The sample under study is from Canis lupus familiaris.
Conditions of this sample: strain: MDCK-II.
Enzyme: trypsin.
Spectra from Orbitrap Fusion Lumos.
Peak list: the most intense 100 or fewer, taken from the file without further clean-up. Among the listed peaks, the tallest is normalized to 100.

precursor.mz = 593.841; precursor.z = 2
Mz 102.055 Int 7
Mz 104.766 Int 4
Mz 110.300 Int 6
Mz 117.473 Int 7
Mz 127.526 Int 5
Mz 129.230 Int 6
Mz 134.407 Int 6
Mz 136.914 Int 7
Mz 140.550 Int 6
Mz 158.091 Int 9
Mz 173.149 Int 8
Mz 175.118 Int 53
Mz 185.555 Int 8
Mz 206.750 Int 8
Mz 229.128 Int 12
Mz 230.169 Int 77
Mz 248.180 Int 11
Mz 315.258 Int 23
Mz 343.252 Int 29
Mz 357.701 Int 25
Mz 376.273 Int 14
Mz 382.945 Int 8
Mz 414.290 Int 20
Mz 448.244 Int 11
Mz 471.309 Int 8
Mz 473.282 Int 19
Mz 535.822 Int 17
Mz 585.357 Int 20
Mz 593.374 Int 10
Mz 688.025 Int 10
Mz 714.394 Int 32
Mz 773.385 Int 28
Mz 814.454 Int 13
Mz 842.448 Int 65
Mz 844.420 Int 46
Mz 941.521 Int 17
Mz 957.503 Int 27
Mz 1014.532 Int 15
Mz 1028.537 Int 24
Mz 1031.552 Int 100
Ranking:
1. [TMT6plex]-LAGNEQVAR | 99%
Modifications: a TMT 6/10/11-plex tag on the N-terminus | Molecular formula: C47[13C]4H88N15[15N]O16 | Theoretical neutral mass: 1185.6669 Da | Explained intensity: 58% | Bond coverage: 8 of 8 | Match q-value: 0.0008 | Neutral mass: 1185.667 Da | Order not fixed by the main ion series: none
Fragment matches:
- tag ion, 230.169
- b6, 842.448
- y1, 175.118
- y8, 844.420
- b5, 714.394
- b1, 343.252
- y7, 773.385
- a1, 315.258
- b4, 585.357
- b2, 414.290
- y4, 473.282
- b7, 941.521
- a6, 814.454
- y2-NH3, 229.128
- y1-NH3, 158.091
- b3, 471.309
- immonium E, 102.055